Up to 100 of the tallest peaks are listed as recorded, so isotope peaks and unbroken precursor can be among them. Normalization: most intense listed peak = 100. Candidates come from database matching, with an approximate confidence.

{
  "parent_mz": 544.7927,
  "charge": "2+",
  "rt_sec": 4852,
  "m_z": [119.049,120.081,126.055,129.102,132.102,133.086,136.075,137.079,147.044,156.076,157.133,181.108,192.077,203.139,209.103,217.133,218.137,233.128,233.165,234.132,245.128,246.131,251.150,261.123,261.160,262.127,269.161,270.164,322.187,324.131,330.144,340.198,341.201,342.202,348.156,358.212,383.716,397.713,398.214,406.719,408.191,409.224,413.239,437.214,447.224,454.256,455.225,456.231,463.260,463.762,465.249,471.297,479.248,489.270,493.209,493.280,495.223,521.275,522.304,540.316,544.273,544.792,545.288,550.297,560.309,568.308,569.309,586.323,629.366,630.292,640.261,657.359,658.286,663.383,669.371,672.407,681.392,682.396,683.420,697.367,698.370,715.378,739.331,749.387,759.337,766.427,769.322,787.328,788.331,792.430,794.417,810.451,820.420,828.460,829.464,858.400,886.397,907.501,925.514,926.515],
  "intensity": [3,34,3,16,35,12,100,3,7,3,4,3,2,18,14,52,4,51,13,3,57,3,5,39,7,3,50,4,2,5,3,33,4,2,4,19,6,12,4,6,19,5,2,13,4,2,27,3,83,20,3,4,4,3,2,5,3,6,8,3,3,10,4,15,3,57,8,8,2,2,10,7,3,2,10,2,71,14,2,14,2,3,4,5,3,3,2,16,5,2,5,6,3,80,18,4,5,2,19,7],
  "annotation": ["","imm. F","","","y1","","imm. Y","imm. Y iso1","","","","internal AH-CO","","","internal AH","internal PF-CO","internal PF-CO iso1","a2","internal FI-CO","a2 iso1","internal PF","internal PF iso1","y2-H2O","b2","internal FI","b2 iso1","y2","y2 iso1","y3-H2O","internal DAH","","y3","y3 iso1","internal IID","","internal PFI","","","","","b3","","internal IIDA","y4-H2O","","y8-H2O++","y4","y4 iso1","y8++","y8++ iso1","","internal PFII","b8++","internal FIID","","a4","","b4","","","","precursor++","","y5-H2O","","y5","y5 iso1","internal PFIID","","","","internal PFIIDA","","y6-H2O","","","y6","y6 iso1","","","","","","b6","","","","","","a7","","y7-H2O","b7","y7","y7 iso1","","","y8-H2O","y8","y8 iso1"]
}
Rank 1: YPFIIDAHL
Probability correct: 0.99
Alternative assignments: -
Elemental formula: C54H77N11O13 | Mass error: +0.6 ppm | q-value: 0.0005 | Source protein: Testis-expressed protein 10 (TEX10, Q9NXF1) | Neutral mass: 1087.571 Da | Order taken from the database: none

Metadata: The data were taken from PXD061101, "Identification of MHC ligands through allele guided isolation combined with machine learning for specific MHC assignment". Organism of origin: Homo sapiens. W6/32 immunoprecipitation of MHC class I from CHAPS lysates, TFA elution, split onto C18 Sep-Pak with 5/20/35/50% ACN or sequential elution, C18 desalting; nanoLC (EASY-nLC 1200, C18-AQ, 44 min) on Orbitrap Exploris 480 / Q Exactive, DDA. Recorded for this sample: strain: LP-1; material: cell line MHC class I immunopeptides; extract: 35% acetonitrile C18 elution. Data were acquired on peptides that had not been treated with a protease. Precursors were fragmented using HCD.